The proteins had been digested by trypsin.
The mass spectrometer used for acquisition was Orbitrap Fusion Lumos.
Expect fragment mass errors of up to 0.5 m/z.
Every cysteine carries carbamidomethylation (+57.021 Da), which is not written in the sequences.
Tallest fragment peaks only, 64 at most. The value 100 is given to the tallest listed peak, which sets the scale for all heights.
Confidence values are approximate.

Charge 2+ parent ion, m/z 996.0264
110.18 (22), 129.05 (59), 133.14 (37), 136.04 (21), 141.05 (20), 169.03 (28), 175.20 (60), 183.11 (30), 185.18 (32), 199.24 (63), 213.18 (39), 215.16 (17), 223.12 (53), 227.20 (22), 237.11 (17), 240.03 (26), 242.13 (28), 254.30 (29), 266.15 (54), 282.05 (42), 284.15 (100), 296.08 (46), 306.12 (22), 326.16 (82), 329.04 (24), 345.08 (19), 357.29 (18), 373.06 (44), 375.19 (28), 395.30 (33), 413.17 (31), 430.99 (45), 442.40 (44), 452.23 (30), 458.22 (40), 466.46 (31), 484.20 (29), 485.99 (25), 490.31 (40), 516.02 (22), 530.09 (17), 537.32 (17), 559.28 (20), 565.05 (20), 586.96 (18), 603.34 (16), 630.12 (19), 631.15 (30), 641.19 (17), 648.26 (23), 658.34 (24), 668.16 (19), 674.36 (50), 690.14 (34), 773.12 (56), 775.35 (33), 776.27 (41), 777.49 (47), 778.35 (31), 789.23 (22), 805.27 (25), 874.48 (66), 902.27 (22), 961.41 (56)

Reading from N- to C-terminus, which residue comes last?
Residue: arginine (R).

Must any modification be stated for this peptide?
None to report.

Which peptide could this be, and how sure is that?
#1 KMDDSVLQLSTVASELVR (near certain)

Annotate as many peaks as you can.
- 175.20: y1
- 242.13: b2-H2O
- 357.29: b3-H2O
- 375.19: b3
- 490.31: b4
- 516.02: b9²⁺ or y4
- 559.28: b5-H2O or b10²⁺
- 603.34: y5
- 648.26: a6
- 658.34: b6-H2O or y12²⁺
- 674.36: y6
- 789.23: b7
- 874.48: y8
- 961.41: y9